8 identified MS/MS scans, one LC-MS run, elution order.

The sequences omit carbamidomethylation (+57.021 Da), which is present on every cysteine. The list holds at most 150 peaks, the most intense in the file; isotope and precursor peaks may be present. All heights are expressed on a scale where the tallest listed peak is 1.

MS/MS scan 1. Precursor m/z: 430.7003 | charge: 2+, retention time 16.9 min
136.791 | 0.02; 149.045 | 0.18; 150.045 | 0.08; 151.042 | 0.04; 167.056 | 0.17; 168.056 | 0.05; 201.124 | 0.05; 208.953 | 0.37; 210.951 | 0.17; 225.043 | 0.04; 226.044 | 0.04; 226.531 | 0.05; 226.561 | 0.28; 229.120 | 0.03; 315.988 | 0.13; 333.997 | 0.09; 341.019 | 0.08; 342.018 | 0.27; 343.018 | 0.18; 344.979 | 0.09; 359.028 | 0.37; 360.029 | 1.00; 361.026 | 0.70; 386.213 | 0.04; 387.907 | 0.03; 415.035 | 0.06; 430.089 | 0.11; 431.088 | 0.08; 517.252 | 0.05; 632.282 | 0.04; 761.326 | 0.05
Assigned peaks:
y3 +PNR 386.213
y4 +M 517.252
y5 +D 632.282
y6 +E 761.326
b2 +VE 229.120
a2 201.124
Candidates, best first: {"VEDMPNR": "90%"}
Chemical formula: C34H57N11O13S
Precursor mass error: +0.3 ppm
Cleavages seen: 4 of 6

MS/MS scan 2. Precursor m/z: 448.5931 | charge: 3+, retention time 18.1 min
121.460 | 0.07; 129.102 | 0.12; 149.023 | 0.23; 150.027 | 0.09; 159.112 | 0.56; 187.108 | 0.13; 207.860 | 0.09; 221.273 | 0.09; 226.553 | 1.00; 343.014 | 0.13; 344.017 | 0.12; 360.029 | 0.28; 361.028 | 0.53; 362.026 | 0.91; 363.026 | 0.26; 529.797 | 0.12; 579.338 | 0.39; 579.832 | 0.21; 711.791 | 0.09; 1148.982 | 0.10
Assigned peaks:
y3 2+ +GIK 159.112
y9 2+ 529.797
y10 2+ +V 579.338
b2 +SV 187.108
y1-H2O 129.102
Candidates, best first: {"SVVEQARKEGIK": "90%"}
Chemical formula: C57H102N18O19
Precursor mass error: +0.5 ppm
Cleavages seen: 3 of 11

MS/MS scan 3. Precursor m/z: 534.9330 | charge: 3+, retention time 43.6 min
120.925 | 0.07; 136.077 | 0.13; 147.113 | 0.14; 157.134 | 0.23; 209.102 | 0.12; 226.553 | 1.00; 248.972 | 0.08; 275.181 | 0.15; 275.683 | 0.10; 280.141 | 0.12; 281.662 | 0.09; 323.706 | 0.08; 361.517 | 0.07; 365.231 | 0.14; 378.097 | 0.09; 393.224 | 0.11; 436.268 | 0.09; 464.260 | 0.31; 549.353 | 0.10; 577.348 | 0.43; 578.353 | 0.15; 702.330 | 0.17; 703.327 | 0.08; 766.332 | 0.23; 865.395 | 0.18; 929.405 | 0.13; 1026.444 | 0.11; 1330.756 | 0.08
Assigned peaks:
y1 +K 147.113
y6 766.332
y7 +Y 929.405
y8 +P 1026.444
b4 393.224
b5 +A 464.260
b6 +I 577.348
y6-CH4SO 702.330
y7-CH4SO 865.395
a2 157.134
a4 365.231
a5 436.268
a6 549.353
int(AH) 209.102
int(AHA) 280.141
int(DDM[Oxidation]) 378.097
imm Y 136.077
b6 iso1 578.353
y6-CH4SO iso1 703.327
Candidates, best first: {"AIAHAIPYDDM[Oxidation]LEK": "90%"}
Chemical formula: C71H111N17O23S
Precursor mass error: +0.8 ppm
Cleavages seen: 6 of 13

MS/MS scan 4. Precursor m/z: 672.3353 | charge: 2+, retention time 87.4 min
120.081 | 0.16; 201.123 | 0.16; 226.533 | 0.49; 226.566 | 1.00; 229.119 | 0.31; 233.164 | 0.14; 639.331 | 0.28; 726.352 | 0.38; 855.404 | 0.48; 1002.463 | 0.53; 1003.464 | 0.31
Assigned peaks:
y5 639.331
y6 +S 726.352
y7 +E 855.404
y8 +F 1002.463
b2 +ID 229.119
a2 201.123
imm F 120.081
y8 iso1 1003.464
Candidates, best first: {"IDIFESPFYGR": "99%"}
Chemical formula: C64H90N14O18
Precursor mass error: +0.2 ppm
Cleavages seen: 5 of 10

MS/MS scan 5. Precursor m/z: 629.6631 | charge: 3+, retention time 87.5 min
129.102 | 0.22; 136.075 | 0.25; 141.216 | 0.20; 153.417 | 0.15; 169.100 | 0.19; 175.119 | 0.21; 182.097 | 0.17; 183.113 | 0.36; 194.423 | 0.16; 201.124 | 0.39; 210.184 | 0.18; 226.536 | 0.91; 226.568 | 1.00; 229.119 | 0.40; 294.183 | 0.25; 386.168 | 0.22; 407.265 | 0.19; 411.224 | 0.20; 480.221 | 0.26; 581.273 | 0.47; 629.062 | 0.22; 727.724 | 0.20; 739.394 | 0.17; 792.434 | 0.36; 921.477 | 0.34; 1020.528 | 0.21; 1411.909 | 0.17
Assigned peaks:
y2 +FK 294.183
y3 +I 407.265
y7 792.434
y8 +E 921.477
y9 +V 1020.528
b2 +EV 229.119
y1-H2O 129.102
a2 201.124
int(GDNV) 386.168
int(PAIE) 411.224
Candidates, best first: {"EVIDPAIEVEGDNVIFK": "90%"}
Chemical formula: C85H135N19O29
Precursor mass error: +0.1 ppm
Cleavages seen: 6 of 16

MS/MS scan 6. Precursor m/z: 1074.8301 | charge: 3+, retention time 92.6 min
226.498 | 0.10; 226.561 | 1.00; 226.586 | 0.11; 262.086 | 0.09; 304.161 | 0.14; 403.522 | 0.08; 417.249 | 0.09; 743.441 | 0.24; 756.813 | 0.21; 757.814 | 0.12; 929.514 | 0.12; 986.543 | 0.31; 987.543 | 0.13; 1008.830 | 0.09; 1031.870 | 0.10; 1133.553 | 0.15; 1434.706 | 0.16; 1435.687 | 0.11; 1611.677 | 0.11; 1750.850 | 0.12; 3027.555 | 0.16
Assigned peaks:
y2 +ER 304.161
y3 +I 417.249
y7 743.441
y8 +W 929.514
y9 +G 986.543
b2 +TC 262.086
b14 2+ 756.813
b15 +V 1611.677
y9 iso1 987.543
Candidates, best first: {"TCNDTVSKETSSSDVIAM[Oxidation]FM[Oxidation]GWGGVLIER": "90%"}
Chemical formula: C135H216N36O49S3
Precursor mass error: +0.2 ppm
Cleavages seen: 8 of 28

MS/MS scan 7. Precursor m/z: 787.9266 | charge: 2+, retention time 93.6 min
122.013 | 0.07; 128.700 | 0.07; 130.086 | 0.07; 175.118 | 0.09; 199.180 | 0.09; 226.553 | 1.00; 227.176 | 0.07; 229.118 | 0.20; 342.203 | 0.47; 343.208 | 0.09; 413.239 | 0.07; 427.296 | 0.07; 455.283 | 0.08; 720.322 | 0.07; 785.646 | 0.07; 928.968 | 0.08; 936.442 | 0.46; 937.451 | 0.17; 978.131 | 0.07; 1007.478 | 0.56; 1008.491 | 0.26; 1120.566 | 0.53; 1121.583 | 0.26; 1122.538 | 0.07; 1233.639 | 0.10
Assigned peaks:
y1 +R 175.118
y8 936.442
y9 +A 1007.478
y10 +I 1120.566
y11 +I 1233.639
b2 +ID 229.118
b3 +L 342.203
b4 +I 455.283
int(LI-CO) 199.180
int(LI) 227.176
b3 iso1 343.208
y8 iso1 937.451
Candidates, best first: {"IDLIIAGMTITEER": "90%"}
Chemical formula: C68H119N17O23S
Precursor mass error: +0.1 ppm
Cleavages seen: 6 of 13

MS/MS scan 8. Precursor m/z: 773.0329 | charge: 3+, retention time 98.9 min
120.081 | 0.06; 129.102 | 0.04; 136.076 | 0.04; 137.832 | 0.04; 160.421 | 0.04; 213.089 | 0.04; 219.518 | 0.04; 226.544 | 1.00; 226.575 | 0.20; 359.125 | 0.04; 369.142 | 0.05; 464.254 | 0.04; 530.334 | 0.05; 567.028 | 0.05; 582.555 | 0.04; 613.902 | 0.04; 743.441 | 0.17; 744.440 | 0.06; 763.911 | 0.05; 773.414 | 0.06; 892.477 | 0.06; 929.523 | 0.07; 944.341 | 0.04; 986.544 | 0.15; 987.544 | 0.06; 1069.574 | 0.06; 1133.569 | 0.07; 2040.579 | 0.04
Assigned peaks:
y4 530.334
y7 +GGV 743.441
y8 +W 929.523
y9 +G 986.544
y10 +M[Oxidation] 1133.569
b2-H2O 213.089
imm F 120.081
y7 iso1 744.440
y9 iso1 987.544
Candidates, best first: {"ETSSSDVIAM[Oxidation]FM[Oxidation]GWGGVLIER": "90%"}
Chemical formula: C100H157N25O34S2
Precursor mass error: +0.1 ppm
Cleavages seen: 5 of 20

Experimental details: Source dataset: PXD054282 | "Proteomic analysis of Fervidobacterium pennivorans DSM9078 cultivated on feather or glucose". The sample was prepared from Fervidobacterium pennivorans DSM 9078. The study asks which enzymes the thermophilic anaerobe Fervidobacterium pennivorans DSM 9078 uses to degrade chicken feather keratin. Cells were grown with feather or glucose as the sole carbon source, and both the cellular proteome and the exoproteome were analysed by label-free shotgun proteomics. Sample details: strain: DSM 9078; genome: CP003260. Digestion: trypsin. Acquisition was done on Orbitrap Exploris 480.